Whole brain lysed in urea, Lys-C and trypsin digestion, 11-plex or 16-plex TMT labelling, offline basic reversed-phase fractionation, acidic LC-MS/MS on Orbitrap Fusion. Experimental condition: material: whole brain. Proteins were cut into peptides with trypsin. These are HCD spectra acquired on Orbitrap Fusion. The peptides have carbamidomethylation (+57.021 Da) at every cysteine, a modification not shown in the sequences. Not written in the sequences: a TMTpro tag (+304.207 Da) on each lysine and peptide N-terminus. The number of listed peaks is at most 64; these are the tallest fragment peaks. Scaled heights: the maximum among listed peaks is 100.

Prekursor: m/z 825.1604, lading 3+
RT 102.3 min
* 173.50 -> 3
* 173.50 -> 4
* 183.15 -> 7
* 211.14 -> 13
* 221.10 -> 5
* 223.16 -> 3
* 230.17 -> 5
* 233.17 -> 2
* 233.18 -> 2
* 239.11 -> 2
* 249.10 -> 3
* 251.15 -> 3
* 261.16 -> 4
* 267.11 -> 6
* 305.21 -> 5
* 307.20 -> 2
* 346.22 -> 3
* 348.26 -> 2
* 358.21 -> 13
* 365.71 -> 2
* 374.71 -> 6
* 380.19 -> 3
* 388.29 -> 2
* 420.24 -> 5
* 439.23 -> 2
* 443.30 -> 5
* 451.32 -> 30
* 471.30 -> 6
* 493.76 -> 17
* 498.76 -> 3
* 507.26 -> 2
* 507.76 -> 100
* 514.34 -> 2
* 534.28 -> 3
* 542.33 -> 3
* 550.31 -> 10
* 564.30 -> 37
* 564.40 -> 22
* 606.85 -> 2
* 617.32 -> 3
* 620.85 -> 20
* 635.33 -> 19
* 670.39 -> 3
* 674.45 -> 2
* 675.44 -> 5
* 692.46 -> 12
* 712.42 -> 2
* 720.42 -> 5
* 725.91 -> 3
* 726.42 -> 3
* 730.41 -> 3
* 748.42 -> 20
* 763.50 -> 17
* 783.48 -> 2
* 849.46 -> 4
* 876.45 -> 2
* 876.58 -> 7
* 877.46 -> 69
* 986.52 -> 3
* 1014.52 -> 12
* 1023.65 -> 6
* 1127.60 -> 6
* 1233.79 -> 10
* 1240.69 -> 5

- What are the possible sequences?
  DNTIEHLLPLFLAQLK
How sure: 0.99

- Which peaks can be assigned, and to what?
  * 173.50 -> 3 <unassigned>
* 173.50 -> 4 <unassigned>
* 183.15 -> 7 <LP-CO internal>
* 211.14 -> 13 <LP internal>
* 221.10 -> 5 <unassigned>
* 223.16 -> 3 <HL-CO internal>
* 230.17 -> 5 <unassigned>
* 233.17 -> 2 <LF-CO internal>
* 233.18 -> 2 <unassigned>
* 239.11 -> 2 <EH-CO internal>
* 249.10 -> 3 <EH-H2O internal>
* 251.15 -> 3 <HL internal>
* 261.16 -> 4 <LF internal>
* 267.11 -> 6 <EH internal>
* 305.21 -> 5 <intact tag>
* 307.20 -> 2 <unassigned>
* 346.22 -> 3 <unassigned>
* 348.26 -> 2 <unassigned>
* 358.21 -> 13 <PLF internal>
* 365.71 -> 2 <unassigned>
* 374.71 -> 6 <unassigned>
* 380.19 -> 3 <IEH internal>
* 388.29 -> 2 <unassigned>
* 420.24 -> 5 <b1>
* 439.23 -> 2 <unassigned>
* 443.30 -> 5 <unassigned>
* 451.32 -> 30 <y1>
* 471.30 -> 6 <LPLF internal>
* 493.76 -> 17 <unassigned>
* 498.76 -> 3 <b6-H2O 2+>
* 507.26 -> 2 <unassigned>
* 507.76 -> 100 <b6 2+>
* 514.34 -> 2 <unassigned>
* 534.28 -> 3 <b2>
* 542.33 -> 3 <PLFLA internal>
* 550.31 -> 10 <unassigned>
* 564.30 -> 37 <b7 2+>
* 564.40 -> 22 <y2>
* 606.85 -> 2 <unassigned>
* 617.32 -> 3 <b3-H2O>
* 620.85 -> 20 <b8 2+>
* 635.33 -> 19 <b3>
* 670.39 -> 3 <PLFLAQ internal>
* 674.45 -> 2 <y3-H2O>
* 675.44 -> 5 <y3-NH3>
* 692.46 -> 12 <y3>
* 712.42 -> 2 <unassigned>
* 720.42 -> 5 <a4>
* 725.91 -> 3 <b10 2+>
* 726.42 -> 3 <b10 2+ 13C>
* 730.41 -> 3 <b4-H2O>
* 748.42 -> 20 <b4>
* 763.50 -> 17 <y4>
* 783.48 -> 2 <unassigned>
* 849.46 -> 4 <a5>
* 876.45 -> 2 <unassigned>
* 876.58 -> 7 <y5>
* 877.46 -> 69 <b5>
* 986.52 -> 3 <a6>
* 1014.52 -> 12 <b6>
* 1023.65 -> 6 <y6>
* 1127.60 -> 6 <b7>
* 1233.79 -> 10 <y8>
* 1240.69 -> 5 <b8>